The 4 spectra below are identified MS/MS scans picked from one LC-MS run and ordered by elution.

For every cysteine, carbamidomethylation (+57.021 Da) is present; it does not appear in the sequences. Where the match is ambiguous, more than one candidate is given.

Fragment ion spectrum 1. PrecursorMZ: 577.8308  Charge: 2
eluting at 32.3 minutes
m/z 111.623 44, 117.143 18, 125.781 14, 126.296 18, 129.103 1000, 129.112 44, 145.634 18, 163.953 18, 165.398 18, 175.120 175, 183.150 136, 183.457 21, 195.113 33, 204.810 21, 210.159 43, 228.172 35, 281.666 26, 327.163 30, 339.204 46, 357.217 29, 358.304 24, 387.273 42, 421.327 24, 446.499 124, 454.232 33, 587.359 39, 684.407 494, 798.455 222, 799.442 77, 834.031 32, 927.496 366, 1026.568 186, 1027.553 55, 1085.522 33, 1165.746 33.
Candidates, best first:
  KVENPAEVIR	0.99
Mass error: +1.3 ppm | Explained intensity: 48% | Observed mass: 1153.647 Da
Fragment annotation:
- y6+, 684.407
- y8+, 927.496
- y7+, 798.455
- y9+, 1026.568
- y1+, 175.120
- b3-H2O+, 339.204
- b2-H2O+, 210.159
- y3+, 387.273
- y5+, 587.359
- b2+, 228.172
- b4-NH3+, 454.232
- b3+, 357.217

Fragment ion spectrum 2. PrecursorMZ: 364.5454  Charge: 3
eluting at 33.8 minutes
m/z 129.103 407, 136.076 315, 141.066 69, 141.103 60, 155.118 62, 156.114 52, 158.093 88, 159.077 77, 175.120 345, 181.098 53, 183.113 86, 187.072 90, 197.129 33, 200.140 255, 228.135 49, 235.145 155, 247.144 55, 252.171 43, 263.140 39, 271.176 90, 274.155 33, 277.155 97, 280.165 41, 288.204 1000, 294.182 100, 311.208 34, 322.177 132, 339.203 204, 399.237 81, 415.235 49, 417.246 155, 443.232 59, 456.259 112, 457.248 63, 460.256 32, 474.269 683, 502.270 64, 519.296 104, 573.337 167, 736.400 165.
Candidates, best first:
  [Acetyl]-KGKYVGELR	0.99
Mass error: +0.8 ppm | Explained intensity: 73% | Observed mass: 1090.614 Da
Fragment annotation:
- y2+, 288.204
- y4+, 474.269
- y1+, 175.120
- imm. Y, 136.076
- a2+, 200.140
- b3-NH3+, 339.203
- y5+, 573.337
- y6+, 736.400
- y3+, 417.246
- YV-CO internal, 235.145
- y4-H2O+, 456.259
- b4+, 519.296
- y2-NH3+, 271.176
- GE internal, 187.072
- y1-NH3+, 158.093
- y3-H2O+, 399.237
- GE-CO internal, 159.077
- b4-NH3+, 502.270
- b2+, 228.135
- YV internal, 263.140

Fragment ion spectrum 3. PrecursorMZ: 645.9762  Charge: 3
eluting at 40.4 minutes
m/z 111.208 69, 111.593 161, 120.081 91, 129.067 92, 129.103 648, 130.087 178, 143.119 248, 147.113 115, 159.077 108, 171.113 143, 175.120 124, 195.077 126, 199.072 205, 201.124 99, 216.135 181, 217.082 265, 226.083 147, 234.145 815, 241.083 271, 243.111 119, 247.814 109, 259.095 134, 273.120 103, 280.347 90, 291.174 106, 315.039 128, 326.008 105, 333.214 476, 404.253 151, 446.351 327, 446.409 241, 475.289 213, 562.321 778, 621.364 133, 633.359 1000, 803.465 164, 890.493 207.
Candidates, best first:
  EESENQTDLSGLASAAVSK	0.99
Mass error: -0.1 ppm | Explained intensity: 75% | Observed mass: 1934.907 Da
Fragment annotation:
- y7+, 633.359
- y2+, 234.145
- y6+, 562.321
- y1-H2O+, 129.103
- y3+, 333.214
- b2-H2O+, 241.083
- ES internal, 217.082
- GL-CO internal, 143.119
- y5+, 475.289
- y10+, 890.493
- ES-H2O internal, 199.072
- y2-H2O+, 216.135
- y1-NH3+, 130.087
- y9+, 803.465
- y4+, 404.253
- GL internal, 171.113
- b2+, 259.095
- NQ internal, 243.111
- y1+, 147.113
- AS internal, 159.077
- LS internal, 201.124

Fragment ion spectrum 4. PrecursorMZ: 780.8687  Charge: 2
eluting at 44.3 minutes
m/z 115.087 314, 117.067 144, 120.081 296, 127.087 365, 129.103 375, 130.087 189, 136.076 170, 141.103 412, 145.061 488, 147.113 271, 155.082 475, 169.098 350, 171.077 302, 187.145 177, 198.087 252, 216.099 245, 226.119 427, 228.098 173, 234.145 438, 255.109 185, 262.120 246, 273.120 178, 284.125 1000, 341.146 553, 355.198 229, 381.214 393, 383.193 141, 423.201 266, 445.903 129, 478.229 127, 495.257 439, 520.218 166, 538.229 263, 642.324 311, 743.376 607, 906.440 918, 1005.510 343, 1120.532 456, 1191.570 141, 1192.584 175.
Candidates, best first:
  SGAGPADVYTFNFSK	0.99
Mass error: -1.8 ppm | Explained intensity: 89% | Observed mass: 1559.723 Da
Fragment annotation:
- PAD internal, 284.125
- y7+, 906.440
- y6+, 743.376
- GPAD internal, 341.146
- b2+, 145.061
- GP internal, 155.082
- y9+, 1120.532
- y4+, 495.257
- y2+, 234.145
- AGP internal, 226.119
- PA-CO internal, 141.103
- y3+, 381.214
- y1-H2O+, 129.103
- GP-CO internal, 127.087
- PA internal, 169.098
- y8+, 1005.510
- y5+, 642.324
- imm. F, 120.081
- y1+, 147.113
- b6-H2O+, 423.201
- b7-H2O+, 538.229
- b3-H2O+, 198.087
- FN internal, 262.120
- b3+, 216.099
- y1-NH3+, 130.087
- b4-H2O+, 255.109
- b4+, 273.120
- y10+ iso1, 1192.584
- imm. Y, 136.076
- a2+, 117.067
- PADV internal, 383.193
- y10+, 1191.570
- y4-NH3+, 478.229

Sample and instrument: Species sampled: Homo sapiens. Note that fragmentation was by HCD.